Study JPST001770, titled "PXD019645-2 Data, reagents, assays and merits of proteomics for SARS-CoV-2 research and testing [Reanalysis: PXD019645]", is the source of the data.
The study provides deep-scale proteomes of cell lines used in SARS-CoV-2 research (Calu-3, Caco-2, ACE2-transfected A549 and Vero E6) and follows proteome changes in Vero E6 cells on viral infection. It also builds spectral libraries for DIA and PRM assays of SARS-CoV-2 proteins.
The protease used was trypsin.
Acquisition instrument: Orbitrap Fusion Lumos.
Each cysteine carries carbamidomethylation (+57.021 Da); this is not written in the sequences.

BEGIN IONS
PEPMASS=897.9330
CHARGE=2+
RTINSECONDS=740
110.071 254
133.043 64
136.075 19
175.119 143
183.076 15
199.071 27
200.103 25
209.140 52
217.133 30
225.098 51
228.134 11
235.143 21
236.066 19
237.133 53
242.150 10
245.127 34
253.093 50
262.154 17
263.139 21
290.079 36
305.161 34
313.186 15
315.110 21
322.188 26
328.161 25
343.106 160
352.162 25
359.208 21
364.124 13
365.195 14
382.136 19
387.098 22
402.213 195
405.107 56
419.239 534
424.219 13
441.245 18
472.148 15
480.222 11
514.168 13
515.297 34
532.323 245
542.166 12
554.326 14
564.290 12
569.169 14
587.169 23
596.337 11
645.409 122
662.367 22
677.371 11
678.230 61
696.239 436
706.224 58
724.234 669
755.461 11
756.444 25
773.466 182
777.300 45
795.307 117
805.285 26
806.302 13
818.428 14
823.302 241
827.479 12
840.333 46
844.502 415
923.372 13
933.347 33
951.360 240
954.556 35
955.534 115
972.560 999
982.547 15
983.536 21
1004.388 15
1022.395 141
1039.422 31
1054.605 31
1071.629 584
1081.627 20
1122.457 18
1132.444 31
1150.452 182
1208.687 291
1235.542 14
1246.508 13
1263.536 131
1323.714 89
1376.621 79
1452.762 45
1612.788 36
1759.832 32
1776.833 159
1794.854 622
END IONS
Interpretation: [Gln->pyro-Glu]-QACEDHVQAQILPFR - 0.99
Mods: cyclisation to pyroglutamate on the N-terminus
Monoisotopic mass: 1793.8519 Da
Explained intensity: 92%
Backbone bonds with an ion: 13 of 14
Residues the ladder does not order: Q1-A2
Ion assignments:
110.071: immonium H
133.043: immonium C(cam)
175.119: y1
183.076: b2
200.103: QA internal
209.140: HV-CO internal
217.133: PF-CO internal
225.098: DH-CO internal
228.134: VQ internal
237.133: HV internal
242.150: QI internal
245.127: PF internal
253.093: DH internal
290.079: CE internal
305.161: y2-NH3
313.186: AQI internal
315.110: a3
322.188: y2
328.161: QAQ internal
343.106: b3
352.162: DHV internal
364.124: EDH-H2O internal
365.195: HVQ internal
382.136: EDH internal
387.098: CED-H2O internal
402.213: y3-NH3
405.107: CED internal
419.239: y3
441.245: QAQI internal
472.148: b4
480.222: DHVQ internal
515.297: y4-NH3
532.323: y4
542.166: CEDH internal
569.169: b5-H2O
587.169: b5
596.337: y10-NH3++
645.409: y5
662.367: y11++
696.239: a6
706.224: b6-H2O
724.234: b6
756.444: y6-NH3
773.466: y6
795.307: a7
805.285: b7-H2O
823.302: b7
827.479: y7-NH3
844.502: y7
933.347: b8-H2O
951.360: b8
955.534: y8-NH3
972.560: y8
1004.388: b9-H2O
1022.395: b9
1054.605: y9-NH3
1071.629: y9
1122.457: a10
1132.444: b10-H2O
1150.452: b10
1208.687: y10
1235.542: a11
1246.508: b11-NH3
1263.536: b11
1323.714: y11
1376.621: b12
1452.762: y12
1612.788: y13
1794.854: precursor